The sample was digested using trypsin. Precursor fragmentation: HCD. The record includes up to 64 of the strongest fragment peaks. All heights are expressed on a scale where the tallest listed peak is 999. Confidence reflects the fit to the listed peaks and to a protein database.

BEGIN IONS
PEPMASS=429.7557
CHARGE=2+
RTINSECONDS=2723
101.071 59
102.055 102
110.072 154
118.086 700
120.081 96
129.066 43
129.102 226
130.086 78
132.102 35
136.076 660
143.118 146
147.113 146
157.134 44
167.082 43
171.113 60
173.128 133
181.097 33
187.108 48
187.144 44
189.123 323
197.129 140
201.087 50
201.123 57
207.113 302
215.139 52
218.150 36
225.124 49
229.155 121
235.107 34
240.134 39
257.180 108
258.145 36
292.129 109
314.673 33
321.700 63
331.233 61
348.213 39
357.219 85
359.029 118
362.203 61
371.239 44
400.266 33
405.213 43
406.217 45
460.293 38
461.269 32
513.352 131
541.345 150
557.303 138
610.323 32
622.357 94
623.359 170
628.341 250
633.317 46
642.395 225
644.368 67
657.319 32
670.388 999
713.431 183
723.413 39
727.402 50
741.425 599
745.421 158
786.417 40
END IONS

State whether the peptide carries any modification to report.
None to report.

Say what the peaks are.
118.086 [y1], 189.123 [y2], 644.368 [y6], 745.421 [y7], 215.139 [b2], 371.239 [b3], 541.345 [b5], 670.388 [b6], 741.425 [b7], 171.113 [y2-H2O], 727.402 [y7-H2O], 197.129 [b2-H2O], 723.413 [b7-H2O], 187.144 [a2], 513.352 [a5], 642.395 [a6], 713.431 [a7], 201.087 [int EA], 102.055 [imm E]

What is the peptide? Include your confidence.
ITRGIEAV, near certain, 99%